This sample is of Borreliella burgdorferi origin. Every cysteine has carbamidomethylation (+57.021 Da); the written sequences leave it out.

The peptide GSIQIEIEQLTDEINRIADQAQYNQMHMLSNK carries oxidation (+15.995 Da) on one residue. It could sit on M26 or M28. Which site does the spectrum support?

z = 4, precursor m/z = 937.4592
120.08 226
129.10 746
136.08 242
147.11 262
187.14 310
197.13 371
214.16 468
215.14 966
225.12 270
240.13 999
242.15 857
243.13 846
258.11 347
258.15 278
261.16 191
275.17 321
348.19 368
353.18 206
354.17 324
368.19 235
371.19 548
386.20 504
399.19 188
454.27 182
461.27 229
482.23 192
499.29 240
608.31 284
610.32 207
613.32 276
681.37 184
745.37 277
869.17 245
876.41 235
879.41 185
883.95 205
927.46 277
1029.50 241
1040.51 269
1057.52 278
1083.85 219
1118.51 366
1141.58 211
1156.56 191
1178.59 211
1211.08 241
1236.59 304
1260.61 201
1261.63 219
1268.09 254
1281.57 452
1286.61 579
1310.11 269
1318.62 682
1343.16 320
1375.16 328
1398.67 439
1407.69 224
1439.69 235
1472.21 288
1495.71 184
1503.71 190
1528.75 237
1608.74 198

y5 at 608.31 and y6 at 745.37 can be matched with the modification on M28, but not with it on M26. Site assignment: M28 (GSIQIEIEQLTDEINRIADQAQYNQMHM[+15.9949]LSNK).

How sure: good
Marked peaks: y1-H2O = 129.10, imm(Y) = 136.08, y1 = 147.11, b3-H2O = 240.13, b3 = 258.15, y2 = 261.16, y3 = 348.19, int. QIE-H2O = 353.18, b4-H2O = 368.19, int. QIE = 371.19, b4 = 386.20, y4 = 461.27, b5 = 499.29, y5 = 608.31, b6-H2O = 610.32, y6-CH4SO = 681.37, y6 = 745.37, y7 = 876.41, y22^3+ = 879.41, y26^3+ = 1040.51, y9 = 1118.51, y21^2+ = 1268.09, y10 = 1281.57, y22-CH4SO^2+ = 1286.61, y22-NH3^2+ = 1310.11, y22^2+ = 1318.62, y23-CH4SO^2+ = 1343.16, y23^2+ = 1375.16, b13-NH3 = 1439.69, y25^2+ = 1503.71, y13 = 1608.74